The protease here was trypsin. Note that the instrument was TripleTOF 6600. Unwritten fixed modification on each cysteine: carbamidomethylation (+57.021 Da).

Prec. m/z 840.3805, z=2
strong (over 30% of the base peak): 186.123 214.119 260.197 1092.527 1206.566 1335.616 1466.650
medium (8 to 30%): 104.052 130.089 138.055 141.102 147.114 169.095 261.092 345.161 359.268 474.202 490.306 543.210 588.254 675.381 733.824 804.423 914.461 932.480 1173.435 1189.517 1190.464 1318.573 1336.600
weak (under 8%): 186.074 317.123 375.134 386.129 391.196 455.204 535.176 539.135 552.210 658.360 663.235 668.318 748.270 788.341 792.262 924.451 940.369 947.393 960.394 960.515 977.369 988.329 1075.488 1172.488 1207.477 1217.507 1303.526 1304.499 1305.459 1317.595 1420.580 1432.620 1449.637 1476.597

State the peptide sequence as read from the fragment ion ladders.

The 2+ precursor at m/z 840.3805 corresponds to a neutral mass of 1678.746 Da.

In the y series, reading runs from the C-terminus and begins at water plus a proton (19.018):
y1 147.114: +128.096 = K
y2 260.197: +113.083 = L/I
y3 359.268: +99.071 = V
y4 490.306: +131.038 = M
y6 675.381: +185.075 = a gap, perhaps A + N, or G + Q
y7 804.423: +129.042 = E
y8 932.480: +128.057 = Q
y9 1092.527: +160.047 = C(+57.02)
y10 1206.566: +114.039 = N
y11 1335.616: +129.050 = E
y12 1466.650: +131.034 = M
From the final y ion to the whole peptide (MH+): 213.10 = a gap, perhaps G + R, or N + V

b ladder from the N-terminus, baseline proton = 1.007:
b2 214.119: +213.112 = a gap, perhaps G + R, or N + V
b3 345.161: +131.042 = M
b4 474.202: +129.041 = E
b5 588.254: +114.052 = N
b6 748.270: +160.016 = C(+57.02)
b(n) 1190.464: +442.194 = an unresolved gap
b(n) 1420.580: +230.116 = a gap, perhaps M + V
Subtract the last b ion from the whole peptide (MH+, less water): 241.16 = a gap, perhaps K + L/I

Result: {213.112}MENCQE{185.075}MVLK, incomplete where a mass is shown. L = Leu or Ile.

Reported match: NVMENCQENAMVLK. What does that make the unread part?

213.112: NV, 213.111 by calculation
185.075: NA, 185.080 by calculation
The whole peptide comes to 1678.748 Da, against 1678.746 measured.

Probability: 99%
Annotation: 104.052 -> Imm-M; 147.114 -> y1; 186.123 -> a2; 214.119 -> b2; 260.197 -> y2; 261.092 -> int ME; 345.161 -> b3; 359.268 -> y3; 375.134 -> int MEN; 474.202 -> b4; 490.306 -> y4; 588.254 -> b5; 658.360 -> y6-NH3; 668.318 -> y11^2; 675.381 -> y6; 733.824 -> y12^2; 748.270 -> b6; 804.423 -> y7; 914.461 -> y8-H2O; 932.480 -> y8; 1075.488 -> y9-NH3; 1092.527 -> y9; 1173.435 -> b10-NH3; 1189.517 -> y10-NH3; 1190.464 -> b10; 1206.566 -> y10; 1317.595 -> y11-H2O; 1318.573 -> y11-NH3; 1335.616 -> y11; 1420.580 -> b12; 1449.637 -> y12-NH3; 1466.650 -> y12